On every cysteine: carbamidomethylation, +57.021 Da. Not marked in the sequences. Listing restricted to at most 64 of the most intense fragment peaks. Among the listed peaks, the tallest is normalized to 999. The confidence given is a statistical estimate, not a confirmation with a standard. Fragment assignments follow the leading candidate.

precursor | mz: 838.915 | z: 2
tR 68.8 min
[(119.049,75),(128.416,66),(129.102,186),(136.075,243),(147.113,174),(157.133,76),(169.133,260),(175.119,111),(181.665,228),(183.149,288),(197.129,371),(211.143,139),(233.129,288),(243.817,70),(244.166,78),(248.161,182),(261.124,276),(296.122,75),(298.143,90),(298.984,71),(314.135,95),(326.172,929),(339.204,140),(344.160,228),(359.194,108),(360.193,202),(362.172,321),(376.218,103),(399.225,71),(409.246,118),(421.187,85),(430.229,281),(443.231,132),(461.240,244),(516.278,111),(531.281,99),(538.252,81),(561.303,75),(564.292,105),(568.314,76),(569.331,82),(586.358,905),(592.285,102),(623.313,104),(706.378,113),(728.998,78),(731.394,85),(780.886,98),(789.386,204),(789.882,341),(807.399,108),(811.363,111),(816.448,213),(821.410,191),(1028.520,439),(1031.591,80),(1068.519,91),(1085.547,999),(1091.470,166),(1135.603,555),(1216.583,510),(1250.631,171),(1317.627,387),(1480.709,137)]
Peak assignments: {"147.11": "y1", "248.16": "y2", "376.22": "y3", "586.36": "y5", "816.45": "y7", "1028.52": "y9", "1085.55": "y10", "1216.58": "y11", "1317.63": "y12", "1480.71": "y13", "789.39": "y14 2+", "197.13": "b2", "360.19": "b3", "461.24": "b4", "592.29": "b5", "1091.47": "b10", "129.10": "y1-H2O", "359.19": "y3-NH3", "569.33": "y5-NH3", "1068.52": "y10-NH3", "443.23": "b4-H2O", "169.13": "a2", "183.15": "internal-PL-CO", "211.14": "internal-PL", "233.13": "internal-PY-CO", "261.12": "internal-PY", "314.14": "internal-PDT", "339.20": "internal-PLQ", "344.16": "internal-PYT-H2O", "362.17": "internal-PYT", "136.08": "imm(Y)", "789.88": "y14 2+ 13C"}
Rank 1: VPYTMGPDTEPLQTK
Estimated confidence: firm
PTMs: none
Chemical formula: C74H117N17O25S
Calculated monoisotopic mass: 1675.8127 Da
Bonds covered: 11 of 14
Taxon: Mycobacterium tuberculosis

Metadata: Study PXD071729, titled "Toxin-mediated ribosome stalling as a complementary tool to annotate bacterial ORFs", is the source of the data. Sampled organism(s): Mycobacterium tuberculosis H37Rv. For digestion, trypsin was used. MS used: Orbitrap Eclipse.